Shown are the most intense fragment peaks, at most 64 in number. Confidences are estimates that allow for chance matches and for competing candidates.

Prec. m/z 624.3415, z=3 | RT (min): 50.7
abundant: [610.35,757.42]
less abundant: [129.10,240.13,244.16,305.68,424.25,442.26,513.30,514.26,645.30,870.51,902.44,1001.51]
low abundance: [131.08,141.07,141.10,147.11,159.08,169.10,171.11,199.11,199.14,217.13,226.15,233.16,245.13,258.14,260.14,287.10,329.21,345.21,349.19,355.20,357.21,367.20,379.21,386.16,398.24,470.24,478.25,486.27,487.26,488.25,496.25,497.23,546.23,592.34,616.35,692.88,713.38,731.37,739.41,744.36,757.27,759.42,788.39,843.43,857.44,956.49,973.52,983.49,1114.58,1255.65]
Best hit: GTVVMKDGNVIFPAPTPK
Match confidence: very strong
Modified residues: none | Chemical formula: C85H139N21O24S | Calculated monoisotopic mass: 1870.0023 Da | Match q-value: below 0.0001 | From protein: proton-translocating NAD(P)(+) transhydrogenase (Nnt, A0A8I6A0P0) | Location: 480-497 | Protein's organism: Rattus norvegicus | Observed mass: 1870.003 Da
What each peak is: 147.11 (y1+ +K), 244.16 (y2+ +P), 345.21 (y3+ +T), 442.26 (y4+ +P), 513.30 (y5+ +A), 610.35 (y6+ +P), 305.68 (y6++), 757.42 (y7+ +F), 379.21 (y7++), 870.51 (y8+ +I), 1255.65 (y12+), 159.08 (b2+ +GT), 258.14 (b3+ +V), 357.21 (b4+ +V), 488.25 (b5+ +M), 616.35 (b6+ +K), 731.37 (b7+ +D), 788.39 (b8+ +G), 902.44 (b9+ +N), 1001.51 (b10+ +V), 1114.58 (b11+ +I), 129.10 (y1-H2O+), 226.15 (y2-H2O+), 424.25 (y4-H2O+), 592.34 (y6-H2O+), 739.41 (y7-H2O+), 141.07 (b2-H2O+), 240.13 (b3-H2O+), 470.24 (b5-H2O+), 713.38 (b7-H2O+), 983.49 (b10-H2O+), 131.08 (a2+), 329.21 (a4+), 141.10 (int PA-CO), 169.10 (int PA), 171.11 (int PT-CO), 199.11 (int PT), 199.14 (int VV), 217.13 (int FP-CO), 245.13 (int FP), 260.14 (int MK), 287.10 (int DGN), 367.20 (int PAPT), 386.16 (int DGNV)

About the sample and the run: The sample under study is from Rattus norvegicus. Experimental condition: material: cardiac mitochondria; treatment: ex vivo ischemia-reperfusion; medium: hyperglycemic Krebs-Henseleit buffer. Protein digestion was performed with trypsin. These spectra were measured on Q Exactive HF.